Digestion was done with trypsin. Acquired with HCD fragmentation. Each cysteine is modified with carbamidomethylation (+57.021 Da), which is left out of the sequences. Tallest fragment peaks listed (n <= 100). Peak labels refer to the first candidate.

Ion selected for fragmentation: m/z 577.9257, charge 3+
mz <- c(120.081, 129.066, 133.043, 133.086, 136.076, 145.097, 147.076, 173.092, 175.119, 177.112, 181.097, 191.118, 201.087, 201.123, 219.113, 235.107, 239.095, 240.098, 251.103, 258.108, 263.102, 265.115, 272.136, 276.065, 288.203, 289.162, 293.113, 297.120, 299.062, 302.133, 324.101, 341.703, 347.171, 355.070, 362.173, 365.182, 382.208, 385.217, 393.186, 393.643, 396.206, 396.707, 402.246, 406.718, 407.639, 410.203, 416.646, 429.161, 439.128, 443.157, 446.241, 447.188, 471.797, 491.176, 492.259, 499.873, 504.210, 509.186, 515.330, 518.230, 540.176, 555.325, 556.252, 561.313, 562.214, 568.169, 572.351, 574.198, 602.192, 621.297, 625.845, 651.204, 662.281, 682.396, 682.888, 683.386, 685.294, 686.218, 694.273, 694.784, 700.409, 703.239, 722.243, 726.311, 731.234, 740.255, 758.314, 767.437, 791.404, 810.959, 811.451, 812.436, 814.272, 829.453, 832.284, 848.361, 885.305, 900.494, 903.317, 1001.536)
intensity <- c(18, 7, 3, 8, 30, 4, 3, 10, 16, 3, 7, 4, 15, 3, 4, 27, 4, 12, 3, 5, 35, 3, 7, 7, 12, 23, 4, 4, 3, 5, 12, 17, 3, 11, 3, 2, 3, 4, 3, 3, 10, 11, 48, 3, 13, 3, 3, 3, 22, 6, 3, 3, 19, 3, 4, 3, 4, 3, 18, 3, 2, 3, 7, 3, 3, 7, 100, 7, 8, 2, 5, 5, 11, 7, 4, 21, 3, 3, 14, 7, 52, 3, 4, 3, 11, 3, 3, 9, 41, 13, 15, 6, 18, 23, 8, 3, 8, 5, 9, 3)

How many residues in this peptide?
Its length is 14 residues.

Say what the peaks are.
175.119 is y1 +R, 289.162 is y2 +N, 402.246 is y3 +L, 515.330 is y4 +L, 572.351 is y5 +G, 700.409 is y6 +Q, 829.453 is y7 +E, 900.494 is y8 +A, 1001.536 is y9 +T, 324.101 is b2 +YC, 439.128 is b3 +D, 602.192 is b4 +Y, 731.234 is b5 +E, 832.284 is b6 +T, 903.317 is b7 +A, 272.136 is y2-NH3, 385.217 is y3-NH3, 555.325 is y5-NH3, 683.386 is y6-NH3, 406.718 is y7-NH3++, 814.272 is b6-H2O, 885.305 is b7-H2O, 574.198 is a4, 703.239 is a5, 145.097 is int(TA-CO), 173.092 is int(TA), 201.087 is int(AE), 240.098 is int(EQ-H2O), 258.108 is int(EQ), 276.065 is int(CD), 293.113 is int(YE), 302.133 is int(ETA), 509.186 is int(DYET), 568.169 is int(CDYE), 133.043 is imm. C(cam), 136.076 is imm. Y

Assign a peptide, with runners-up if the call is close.
1. YCDYETAEQGLLNR (confidence 0.99)

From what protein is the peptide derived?
Zinc finger protein 711 (ZNF711, Q9Y462), residues 480 to 493.

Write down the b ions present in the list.
b2, b3, b4, b5, b6 and b7.